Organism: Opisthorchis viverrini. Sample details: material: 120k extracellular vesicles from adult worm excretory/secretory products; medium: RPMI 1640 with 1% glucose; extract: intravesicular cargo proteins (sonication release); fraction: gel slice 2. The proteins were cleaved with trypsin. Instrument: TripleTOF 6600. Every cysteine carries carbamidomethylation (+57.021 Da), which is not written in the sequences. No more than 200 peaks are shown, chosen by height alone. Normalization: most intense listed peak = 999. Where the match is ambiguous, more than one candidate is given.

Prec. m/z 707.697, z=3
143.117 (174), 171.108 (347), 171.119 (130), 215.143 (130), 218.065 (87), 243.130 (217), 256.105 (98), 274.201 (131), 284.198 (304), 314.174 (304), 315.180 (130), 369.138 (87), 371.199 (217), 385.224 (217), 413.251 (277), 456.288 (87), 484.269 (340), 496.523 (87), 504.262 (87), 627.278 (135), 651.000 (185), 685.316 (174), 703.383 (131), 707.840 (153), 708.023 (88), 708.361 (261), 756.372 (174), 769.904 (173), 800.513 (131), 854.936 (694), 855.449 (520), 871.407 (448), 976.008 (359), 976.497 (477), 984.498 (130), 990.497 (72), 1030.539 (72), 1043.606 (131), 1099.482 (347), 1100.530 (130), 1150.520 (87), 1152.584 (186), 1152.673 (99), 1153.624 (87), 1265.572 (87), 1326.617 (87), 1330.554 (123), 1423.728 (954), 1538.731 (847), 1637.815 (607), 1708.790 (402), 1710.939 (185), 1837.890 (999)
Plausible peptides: {"AVLEAVDPSSPHTVTLDDVR": "90%"}
Elemental formula: C91H149N25O33 | Matched intensity: 69% | Backbone bonds with an ion: 8 of 19 | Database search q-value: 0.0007
Identified fragments:
1152.584  y10+
1326.617  y12+ +SS
1423.728  y13+ +P
1538.731  y14+ +D
769.904  y14++
1637.815  y15+ +V
1708.790  y16+ +A
854.936  y16++
1837.890  y17+ +E
976.008  y18++ +L
651.000  y18+++
171.108  b2+ +AV
284.198  b3+ +L
413.251  b4+ +E
484.269  b5+ +A
371.199  y3-H2O+
703.383  y13-H2O++
143.117  a2+
456.288  a5+
215.143  internal TL
243.130  internal LE
314.174  internal LEA
315.180  internal LEA isotope
855.449  y16++ isotope
976.497  y18++ isotope